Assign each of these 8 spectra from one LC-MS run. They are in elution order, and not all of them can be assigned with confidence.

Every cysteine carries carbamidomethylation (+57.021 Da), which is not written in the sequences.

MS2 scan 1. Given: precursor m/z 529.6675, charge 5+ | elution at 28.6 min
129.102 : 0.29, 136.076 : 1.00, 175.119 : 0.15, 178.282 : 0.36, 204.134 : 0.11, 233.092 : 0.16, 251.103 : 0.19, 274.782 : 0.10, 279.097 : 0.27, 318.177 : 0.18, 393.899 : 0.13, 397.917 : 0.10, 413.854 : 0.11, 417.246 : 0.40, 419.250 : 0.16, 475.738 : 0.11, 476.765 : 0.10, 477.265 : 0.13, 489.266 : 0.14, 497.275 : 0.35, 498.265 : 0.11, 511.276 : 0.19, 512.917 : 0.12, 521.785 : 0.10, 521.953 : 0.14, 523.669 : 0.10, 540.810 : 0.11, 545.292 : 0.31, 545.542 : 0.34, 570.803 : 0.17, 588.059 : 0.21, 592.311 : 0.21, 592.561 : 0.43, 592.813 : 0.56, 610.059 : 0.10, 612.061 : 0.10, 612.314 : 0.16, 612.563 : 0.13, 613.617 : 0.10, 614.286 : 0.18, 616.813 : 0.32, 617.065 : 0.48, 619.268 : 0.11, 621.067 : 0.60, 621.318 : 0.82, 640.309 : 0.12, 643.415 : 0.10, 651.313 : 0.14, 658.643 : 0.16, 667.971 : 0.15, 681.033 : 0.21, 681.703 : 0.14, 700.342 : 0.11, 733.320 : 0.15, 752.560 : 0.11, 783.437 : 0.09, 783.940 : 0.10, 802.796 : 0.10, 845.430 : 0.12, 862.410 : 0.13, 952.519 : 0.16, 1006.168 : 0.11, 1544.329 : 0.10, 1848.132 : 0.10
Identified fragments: y2 = 204.13; y3 = 318.18; y4 = 417.25; y6 = 643.42; y8^2 = 419.25; y9 = 952.52; y9^2 = 476.77; y10^2 = 540.81; y11^3 = 393.90; y15^2 = 783.44; y19^3 = 681.03; b2 = 279.10; b11^2 = 619.27; b13^2 = 733.32; b18^3 = 667.97; y1-H2O = 129.10; a2 = 251.10; Y immonium = 136.08; y15^2+i = 783.94
Best match: YDSTHGRFDGTVEVKDGHLIVNGK - 99%
Modified residues: none
Elemental formula: C115H178N34O38
Precursor error: -1.1 ppm
Species: Escherichia coli

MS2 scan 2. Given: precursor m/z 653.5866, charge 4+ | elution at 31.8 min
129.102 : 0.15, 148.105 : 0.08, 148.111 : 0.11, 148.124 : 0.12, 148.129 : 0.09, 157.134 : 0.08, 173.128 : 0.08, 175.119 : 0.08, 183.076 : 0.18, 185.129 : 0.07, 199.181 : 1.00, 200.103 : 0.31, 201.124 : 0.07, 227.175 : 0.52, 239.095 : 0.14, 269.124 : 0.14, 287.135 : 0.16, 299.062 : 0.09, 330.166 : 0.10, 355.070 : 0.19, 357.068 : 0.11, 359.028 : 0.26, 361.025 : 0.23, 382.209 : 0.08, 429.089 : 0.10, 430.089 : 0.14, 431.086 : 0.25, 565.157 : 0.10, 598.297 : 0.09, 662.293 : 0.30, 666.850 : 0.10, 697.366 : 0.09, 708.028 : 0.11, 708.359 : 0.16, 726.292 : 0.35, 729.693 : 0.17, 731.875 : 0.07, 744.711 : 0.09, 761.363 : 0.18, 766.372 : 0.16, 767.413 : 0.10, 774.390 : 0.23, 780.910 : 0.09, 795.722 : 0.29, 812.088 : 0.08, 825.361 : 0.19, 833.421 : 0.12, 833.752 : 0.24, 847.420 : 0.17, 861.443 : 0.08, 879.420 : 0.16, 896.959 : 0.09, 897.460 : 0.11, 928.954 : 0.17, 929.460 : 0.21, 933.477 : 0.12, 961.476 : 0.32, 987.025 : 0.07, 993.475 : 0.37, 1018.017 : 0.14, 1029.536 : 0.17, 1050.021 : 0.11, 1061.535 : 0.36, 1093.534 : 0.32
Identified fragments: y1 = 175.12; y6 = 726.29; y7 = 825.36; y14^2 = 879.42; y15^2 = 928.95; y16^2 = 993.48; y17^2 = 1050.02; y18^2 = 1093.53; y20^3 = 795.72; y21^3 = 833.42; b2 = 227.18; y6-CH4SO = 662.29; y7-CH4SO = 761.36; y14-CH4SO^2 = 847.42; y15-CH4SO^2 = 896.96; y16-CH4SO^2 = 961.48; y17-CH4SO^2 = 1018.02; y18-CH4SO^2 = 1061.54; a2 = 199.18; int(AQS-H2O) = 269.12; int(AQS) = 287.14; int(SIE) = 330.17; y21^3+i = 833.75; y15-CH4SO^2+i = 897.46; y15^2+i = 929.46
Best match: ILAQSIEVYQRKEEVVGAEM[Oxidation]M[Oxidation]R - 90%
Modified residues: oxidation on M20 and oxidation on M21
Elemental formula: C111H187N31O37S2
Precursor error: +1.0 ppm
Species: Escherichia coli

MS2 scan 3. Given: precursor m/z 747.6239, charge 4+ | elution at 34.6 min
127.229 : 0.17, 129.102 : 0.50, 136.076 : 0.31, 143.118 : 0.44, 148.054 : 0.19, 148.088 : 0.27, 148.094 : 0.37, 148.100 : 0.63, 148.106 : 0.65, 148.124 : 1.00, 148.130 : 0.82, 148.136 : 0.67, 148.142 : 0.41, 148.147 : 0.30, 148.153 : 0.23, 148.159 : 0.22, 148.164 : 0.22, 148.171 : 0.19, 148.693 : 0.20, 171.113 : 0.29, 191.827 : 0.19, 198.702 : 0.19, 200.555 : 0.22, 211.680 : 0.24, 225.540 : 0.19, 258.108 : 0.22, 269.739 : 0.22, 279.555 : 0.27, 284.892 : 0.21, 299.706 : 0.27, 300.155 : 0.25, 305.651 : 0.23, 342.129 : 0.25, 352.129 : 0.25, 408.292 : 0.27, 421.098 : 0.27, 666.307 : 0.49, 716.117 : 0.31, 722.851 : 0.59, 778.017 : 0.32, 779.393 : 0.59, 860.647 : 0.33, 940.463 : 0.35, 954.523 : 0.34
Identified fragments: y7 = 940.46; y11^2 = 666.31; y12^2 = 722.85; y13^2 = 779.39; b2 = 171.11; b3 = 300.16; a2 = 143.12; Y immonium = 136.08
Best match: AVEQVAYHTGNFLLIGNGYHNEQKER - 60%; alternatively something unlisted - 40%

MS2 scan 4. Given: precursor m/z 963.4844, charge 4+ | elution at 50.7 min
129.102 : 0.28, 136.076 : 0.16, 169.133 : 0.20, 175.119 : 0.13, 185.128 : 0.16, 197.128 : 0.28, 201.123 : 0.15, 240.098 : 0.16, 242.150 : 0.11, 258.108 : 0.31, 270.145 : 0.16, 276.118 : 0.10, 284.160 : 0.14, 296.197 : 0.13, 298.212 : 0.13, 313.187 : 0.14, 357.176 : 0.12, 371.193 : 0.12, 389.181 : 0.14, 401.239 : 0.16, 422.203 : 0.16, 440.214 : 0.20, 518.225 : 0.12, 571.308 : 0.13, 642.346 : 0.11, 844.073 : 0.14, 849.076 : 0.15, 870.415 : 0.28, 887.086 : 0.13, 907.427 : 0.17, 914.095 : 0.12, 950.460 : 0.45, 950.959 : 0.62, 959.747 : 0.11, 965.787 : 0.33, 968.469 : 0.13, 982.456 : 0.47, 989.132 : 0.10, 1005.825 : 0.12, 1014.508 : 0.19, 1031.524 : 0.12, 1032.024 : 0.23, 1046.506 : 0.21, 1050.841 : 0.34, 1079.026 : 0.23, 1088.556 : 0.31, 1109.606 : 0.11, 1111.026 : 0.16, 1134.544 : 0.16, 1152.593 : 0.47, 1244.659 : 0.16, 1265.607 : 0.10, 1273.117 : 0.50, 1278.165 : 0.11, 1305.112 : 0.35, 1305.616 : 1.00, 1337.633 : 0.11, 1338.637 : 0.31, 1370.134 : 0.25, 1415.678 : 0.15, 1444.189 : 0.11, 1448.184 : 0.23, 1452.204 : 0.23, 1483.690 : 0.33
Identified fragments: y1 = 175.12; y16^2 = 982.46; y17^2 = 1046.51; y18^2 = 1111.03; y21^2 = 1305.11; y21^3 = 870.42; y25^3 = 989.13; b3 = 276.12; y9-H2O = 1109.61; y16-CH4SO^2 = 950.46; y17-CH4SO^2 = 1014.51; y18-CH4SO^2 = 1079.03; y21-CH4SO^2 = 1273.12; b3-H2O = 258.11; b4-H2O = 371.19; b6-H2O = 571.31; int(IAG) = 242.15; int(ILA) = 298.21; int(AQL) = 313.19; int(AGVE) = 357.18; int(PYQ) = 389.18; int(SLSI) = 401.24; int(EPYQ) = 518.23; Y immonium = 136.08; y16-CH4SO^2+i = 950.96; y21^2+i = 1305.62
Best match: TSSLSILAIAGVEPYQEKPGEEYM[Oxidation]NEAQLAHFRR - 60%; alternatively something unlisted - 40%

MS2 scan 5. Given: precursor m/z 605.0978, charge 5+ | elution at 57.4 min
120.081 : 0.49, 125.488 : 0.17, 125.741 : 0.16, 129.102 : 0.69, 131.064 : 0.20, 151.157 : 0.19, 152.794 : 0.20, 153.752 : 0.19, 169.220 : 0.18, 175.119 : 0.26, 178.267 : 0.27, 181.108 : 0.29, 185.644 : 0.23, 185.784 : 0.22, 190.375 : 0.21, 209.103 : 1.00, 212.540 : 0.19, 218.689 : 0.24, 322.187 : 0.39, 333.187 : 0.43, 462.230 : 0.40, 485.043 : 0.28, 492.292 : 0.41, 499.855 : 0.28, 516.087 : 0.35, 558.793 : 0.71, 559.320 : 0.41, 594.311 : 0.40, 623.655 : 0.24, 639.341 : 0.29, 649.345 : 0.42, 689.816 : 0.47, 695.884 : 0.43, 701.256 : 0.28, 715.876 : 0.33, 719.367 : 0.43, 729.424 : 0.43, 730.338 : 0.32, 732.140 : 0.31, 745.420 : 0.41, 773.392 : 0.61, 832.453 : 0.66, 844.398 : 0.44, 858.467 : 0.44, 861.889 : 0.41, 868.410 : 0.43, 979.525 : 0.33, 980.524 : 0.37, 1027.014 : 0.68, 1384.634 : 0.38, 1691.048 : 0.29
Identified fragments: y1 = 175.12; y3 = 333.19; y4 = 462.23; y6 = 719.37; y7 = 832.45; y8 = 979.53; y9^2 = 558.79; y10^2 = 594.31; b2 = 209.10; b3 = 322.19; b5 = 492.29; b12^2 = 689.82; b13-H2O^2 = 730.34; a2 = 181.11; F immonium = 120.08; y8+i = 980.52
Best match: HAIVAITEHMCDVDELAHFIEKETGR - 90%
Modified residues: only the fixed ones
Elemental formula: C130H205N37O42S2
Precursor error: +1.4 ppm
Species: Escherichia coli

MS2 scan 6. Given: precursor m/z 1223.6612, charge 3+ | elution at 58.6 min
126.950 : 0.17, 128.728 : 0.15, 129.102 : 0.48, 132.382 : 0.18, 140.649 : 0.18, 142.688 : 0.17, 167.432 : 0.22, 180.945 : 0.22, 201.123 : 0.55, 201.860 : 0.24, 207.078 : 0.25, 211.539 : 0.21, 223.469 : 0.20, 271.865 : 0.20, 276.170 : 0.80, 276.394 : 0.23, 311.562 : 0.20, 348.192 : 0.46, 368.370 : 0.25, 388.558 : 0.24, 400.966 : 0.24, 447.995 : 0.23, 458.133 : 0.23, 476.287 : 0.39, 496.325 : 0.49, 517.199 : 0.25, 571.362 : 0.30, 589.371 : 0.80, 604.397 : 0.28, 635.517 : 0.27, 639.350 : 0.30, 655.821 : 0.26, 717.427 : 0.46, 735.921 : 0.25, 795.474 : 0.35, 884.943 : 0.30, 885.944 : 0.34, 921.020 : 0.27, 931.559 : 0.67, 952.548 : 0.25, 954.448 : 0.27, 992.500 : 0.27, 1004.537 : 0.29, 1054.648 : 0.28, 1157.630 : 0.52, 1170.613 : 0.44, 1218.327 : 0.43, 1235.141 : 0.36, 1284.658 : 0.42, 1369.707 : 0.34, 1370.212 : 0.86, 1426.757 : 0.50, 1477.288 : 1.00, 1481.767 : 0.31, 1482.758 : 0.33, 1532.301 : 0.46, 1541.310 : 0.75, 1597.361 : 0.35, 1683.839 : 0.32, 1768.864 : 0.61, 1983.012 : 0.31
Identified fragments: y4 = 496.33; y7 = 795.47; y13 = 1481.77; y16 = 1768.86; y16^2 = 884.94; y18 = 1983.01; y24^2 = 1284.66; y26^2 = 1369.71; y30^2 = 1597.36; b2 = 201.12; b3 = 348.19; b4 = 476.29; b5 = 589.37; b6 = 717.43; b8 = 931.56; y1-H2O = 129.10; y11-H2O^2 = 639.35; y29-NH3^2 = 1532.30; b5-H2O = 571.36; b14-H2O^2 = 735.92; y26^2+i = 1370.21
Best match: SLFKLQTLGLTQGTVVTISAEGEDEQKAVEHLVK - 90%
Modified residues: none
Elemental formula: C162H270N42O54
Precursor error: -1.5 ppm
Species: Escherichia coli

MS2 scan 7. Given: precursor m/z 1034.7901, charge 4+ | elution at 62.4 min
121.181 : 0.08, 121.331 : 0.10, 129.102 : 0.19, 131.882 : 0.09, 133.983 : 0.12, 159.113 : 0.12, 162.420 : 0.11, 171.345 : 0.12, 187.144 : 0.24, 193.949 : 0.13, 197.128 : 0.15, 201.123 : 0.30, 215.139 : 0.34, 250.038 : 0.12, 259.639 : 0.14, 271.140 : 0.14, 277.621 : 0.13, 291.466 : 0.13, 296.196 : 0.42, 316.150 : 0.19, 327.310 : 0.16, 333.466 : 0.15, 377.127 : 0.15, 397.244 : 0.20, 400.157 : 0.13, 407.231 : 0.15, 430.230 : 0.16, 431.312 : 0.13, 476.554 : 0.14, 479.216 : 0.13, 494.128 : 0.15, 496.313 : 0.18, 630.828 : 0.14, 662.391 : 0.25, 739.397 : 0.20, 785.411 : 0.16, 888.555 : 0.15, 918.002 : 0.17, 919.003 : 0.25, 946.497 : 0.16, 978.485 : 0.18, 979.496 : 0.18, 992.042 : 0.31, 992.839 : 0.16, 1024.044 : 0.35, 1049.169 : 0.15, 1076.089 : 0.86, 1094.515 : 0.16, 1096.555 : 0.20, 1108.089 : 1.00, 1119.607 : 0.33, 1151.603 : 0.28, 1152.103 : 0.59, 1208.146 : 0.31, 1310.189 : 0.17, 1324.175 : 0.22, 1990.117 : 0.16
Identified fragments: y3 = 407.23; y6 = 662.39; y16^2 = 918.00; y18^2 = 1024.04; y20^2 = 1108.09; y21^2 = 1151.60; y22^2 = 1208.15; b2 = 215.14; b8 = 888.56; y1-H2O = 129.10; y18-CH4SO^2 = 992.04; y20-CH4SO^2 = 1076.09; y21-CH4SO^2 = 1119.61; b2-H2O = 197.13; b3-H2O = 296.20; b4-H2O = 397.24; b5-H2O = 496.31; a2 = 187.14; int(DLS) = 316.15; y21^2+i = 1152.10
Best match: LTVTVFKVTGETNTDDLSPAPDAWSRPDIPLHALAM[Oxidation]LK - 60%; alternatively something unlisted - 40%

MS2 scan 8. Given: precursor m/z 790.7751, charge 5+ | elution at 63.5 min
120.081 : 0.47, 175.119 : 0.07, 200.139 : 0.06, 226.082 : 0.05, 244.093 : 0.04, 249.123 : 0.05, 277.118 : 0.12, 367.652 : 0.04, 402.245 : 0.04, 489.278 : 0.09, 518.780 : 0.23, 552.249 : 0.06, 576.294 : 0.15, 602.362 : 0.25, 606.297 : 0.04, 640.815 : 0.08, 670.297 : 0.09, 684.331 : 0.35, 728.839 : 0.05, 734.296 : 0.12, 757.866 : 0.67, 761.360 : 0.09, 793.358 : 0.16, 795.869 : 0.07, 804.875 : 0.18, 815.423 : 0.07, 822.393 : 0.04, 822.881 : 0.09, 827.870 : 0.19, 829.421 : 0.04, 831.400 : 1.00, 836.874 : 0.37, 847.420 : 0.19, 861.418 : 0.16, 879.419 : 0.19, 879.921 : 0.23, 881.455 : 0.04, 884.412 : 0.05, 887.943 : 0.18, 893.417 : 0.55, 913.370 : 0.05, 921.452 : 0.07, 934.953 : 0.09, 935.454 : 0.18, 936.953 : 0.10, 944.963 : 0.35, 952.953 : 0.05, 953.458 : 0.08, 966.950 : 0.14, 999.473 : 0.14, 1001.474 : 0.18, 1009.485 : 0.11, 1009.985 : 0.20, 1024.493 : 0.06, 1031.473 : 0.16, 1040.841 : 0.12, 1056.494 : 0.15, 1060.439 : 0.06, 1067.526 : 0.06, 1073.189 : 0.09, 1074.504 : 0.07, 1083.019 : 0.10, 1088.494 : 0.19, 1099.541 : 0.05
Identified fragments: y1 = 175.12; y4 = 402.25; y5 = 489.28; y6 = 602.36; y9^2 = 518.78; y10^2 = 576.29; y11^2 = 640.82; y12^2 = 684.33; y13^2 = 757.87; y14^2 = 831.40; y15^2 = 887.94; y16^2 = 944.96; y17^2 = 1009.49; y18^2 = 1083.02; y23^3 = 879.42; b6 = 734.30; b6^2 = 367.65; b13^2 = 728.84; b14^2 = 793.36; b15^2 = 836.87; b16^2 = 893.42; b17^2 = 966.95; b18^2 = 1031.47; b19^2 = 1088.49; y14-H2O^2 = 822.39; y14-NH3^2 = 822.88; y18-NH3^2 = 1074.50; b6-CH4SO = 670.30; b15-H2O^2 = 827.87; b16-H2O^2 = 884.41; int(EN-H2O) = 226.08; int(EN) = 244.09; int(FE-CO) = 249.12; int(FE) = 277.12; F immonium = 120.08; y17^2+i = 1009.99
Best match: M[Oxidation]M[Oxidation]RPGEPPTREAAESLFENLFFSEDRYDLSAVGR - 98%
Modified residues: oxidation on M1 and oxidation on M2
Elemental formula: C171H261N47O57S2
Precursor error: -0.5 ppm
Species: Escherichia coli

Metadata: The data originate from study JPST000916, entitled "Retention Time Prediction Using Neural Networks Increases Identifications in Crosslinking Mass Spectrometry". In terms of species, the sample is from Escherichia coli. Sample details: material: Fanconi anaemia monoubiquitin ligase complex; extract: SCX fractionation; fraction: SCX 25 to 28. Cleaved with trypsin. Data acquired on Q Exactive.